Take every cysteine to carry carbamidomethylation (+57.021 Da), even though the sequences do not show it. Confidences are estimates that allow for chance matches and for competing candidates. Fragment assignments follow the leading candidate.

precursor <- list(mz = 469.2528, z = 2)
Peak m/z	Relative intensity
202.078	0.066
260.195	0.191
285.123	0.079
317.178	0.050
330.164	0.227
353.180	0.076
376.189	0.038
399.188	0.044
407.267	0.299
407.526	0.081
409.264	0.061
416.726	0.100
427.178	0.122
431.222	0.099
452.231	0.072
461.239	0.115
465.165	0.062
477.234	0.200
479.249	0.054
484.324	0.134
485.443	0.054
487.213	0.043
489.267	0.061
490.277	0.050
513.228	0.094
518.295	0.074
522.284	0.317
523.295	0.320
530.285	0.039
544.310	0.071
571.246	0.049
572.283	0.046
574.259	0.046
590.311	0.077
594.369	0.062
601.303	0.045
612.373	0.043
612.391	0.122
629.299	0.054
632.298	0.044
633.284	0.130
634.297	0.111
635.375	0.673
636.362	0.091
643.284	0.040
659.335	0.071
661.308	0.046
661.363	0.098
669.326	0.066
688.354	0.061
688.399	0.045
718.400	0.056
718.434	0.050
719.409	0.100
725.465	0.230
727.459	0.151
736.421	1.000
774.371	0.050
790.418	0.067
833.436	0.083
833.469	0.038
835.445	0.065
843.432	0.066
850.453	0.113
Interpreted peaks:
260.195	y2
285.123	b3-H2O
330.164	TLD internal
399.188	b4-NH3
407.267	y3
416.726	y7-H2O++
477.234	TLDF internal
489.267	LDFL internal
513.228	b5-H2O
522.284	y4
635.375	y5
718.400	y6-H2O
719.409	y6-NH3
736.421	y6
774.371	b7-NH3
833.436	y7-NH3
850.453	y7
Sequence: SNTLDFLK
Match probability: 99%
Calculated monoisotopic mass: 936.4916 Da; Mass error: -0.6 ppm; Explained intensity: 50%; Precursor neutral mass: 936.491 Da

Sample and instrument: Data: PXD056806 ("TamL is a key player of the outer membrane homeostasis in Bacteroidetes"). Sample origin: Flavobacterium johnsoniae. Sample details: medium: CYE medium. Proteolytic enzyme: trypsin. These spectra were measured on timsTOF Pro.